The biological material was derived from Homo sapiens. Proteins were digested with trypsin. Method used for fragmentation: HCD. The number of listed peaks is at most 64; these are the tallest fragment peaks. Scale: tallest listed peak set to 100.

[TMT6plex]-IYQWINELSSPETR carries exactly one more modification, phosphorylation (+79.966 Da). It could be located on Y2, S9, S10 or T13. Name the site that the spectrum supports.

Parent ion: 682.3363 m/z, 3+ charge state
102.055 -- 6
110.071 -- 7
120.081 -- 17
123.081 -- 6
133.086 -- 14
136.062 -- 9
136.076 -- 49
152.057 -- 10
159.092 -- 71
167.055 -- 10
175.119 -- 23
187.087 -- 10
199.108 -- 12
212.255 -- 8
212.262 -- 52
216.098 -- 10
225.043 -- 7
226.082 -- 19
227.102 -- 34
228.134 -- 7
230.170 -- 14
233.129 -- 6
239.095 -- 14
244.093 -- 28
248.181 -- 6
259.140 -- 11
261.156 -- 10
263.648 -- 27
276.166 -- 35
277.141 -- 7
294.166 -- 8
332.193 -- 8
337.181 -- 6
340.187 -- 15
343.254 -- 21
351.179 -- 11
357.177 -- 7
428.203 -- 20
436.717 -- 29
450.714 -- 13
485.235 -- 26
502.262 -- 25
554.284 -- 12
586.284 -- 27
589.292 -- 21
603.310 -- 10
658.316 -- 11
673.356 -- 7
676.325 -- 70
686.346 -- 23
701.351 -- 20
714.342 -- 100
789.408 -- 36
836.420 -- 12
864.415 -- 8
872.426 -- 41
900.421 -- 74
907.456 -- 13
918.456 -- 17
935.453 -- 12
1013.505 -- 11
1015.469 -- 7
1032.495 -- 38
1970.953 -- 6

b_3 at 714.342, b_4 at 900.421 and y_9 at 1032.495 will fit Y2 but will not fit S9. b_3 at 714.342, b_4 at 900.421 and y_9 at 1032.495 can be matched with the modification on Y2, but not with it on S10. b_3 at 714.342, b_4 at 900.421 and y_9 at 1032.495 can be explained by Y2 but not by T13. The modified residue is Y2: [TMT6plex]-IY[Phospho]QWINELSSPETR.

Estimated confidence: 99%
Peak labels: y_1 = 175.12 | y_2 = 276.17 | y_4 = 502.26 | y_5 = 589.29 | y_6 = 676.33 | y_7 = 789.41 | y_8 = 918.46 | y_9 = 1032.50 | b_1 = 343.25 | b_2 = 586.28 | b_3 = 714.34 | b_4 = 900.42 | b_5 = 1013.51 | y_2-NH3 = 259.14 | y_4-NH3 = 485.24 | y_6-H2O = 658.32 | y_9-NH3 = 1015.47 | a_3 = 686.35 | a_4 = 872.43 | internal PE-CO = 199.11 | internal NE-CO = 216.10 | internal NE-H2O = 226.08 | internal PE = 227.10 | internal IN = 228.13 | internal NE = 244.09 | internal INE = 357.18 | imm. E = 102.06 | imm. Y = 136.08 | imm. W = 159.09 | tag ion = 230.17